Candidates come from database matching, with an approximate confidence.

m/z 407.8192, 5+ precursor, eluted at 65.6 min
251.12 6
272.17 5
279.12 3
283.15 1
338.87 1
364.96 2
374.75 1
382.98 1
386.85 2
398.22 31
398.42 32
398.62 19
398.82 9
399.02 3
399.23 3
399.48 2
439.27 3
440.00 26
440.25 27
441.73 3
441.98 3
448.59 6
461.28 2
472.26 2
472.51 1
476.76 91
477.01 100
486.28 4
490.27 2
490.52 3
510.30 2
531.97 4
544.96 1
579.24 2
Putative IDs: {"MFYHISLEHEILLHPR": "90%"}
Calculated monoisotopic mass: 2034.0509 Da; Precursor mass error: +4.3 ppm; Intensity explained: 9%; Backbone bonds with an ion: 8 of 15; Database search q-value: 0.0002; Protein: DNA-directed RNA polymerase II subunit RPB7 (Polr2g, P62488); Location: 1-16; Taxon: Mus musculus; Measured neutral mass: 2034.060 Da; Residues the ladder does not order: M1-F2, S6-E8, I11-H14, P15-R16
Peak assignments: y11^3+ 448.59, a2 251.12, y2 272.17, y13^3+ 531.97, y12^3+ 486.28, b2 279.12, y7^2+ 439.27, b4 579.24, b9^3+ 386.85, y6^2+ 374.75, y8^3+ 338.87

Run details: The analysed material came from Mus musculus. Recorded for this sample: strain: mouse embryonic stem cells; material: nuclear extract; treatment: DSSO cross-linking; extract: anti-ARID1A immunoprecipitation, high-pH reversed-phase fractionated. Digest: trypsin. Instrument: Orbitrap Fusion Lumos (fragmentation by CID).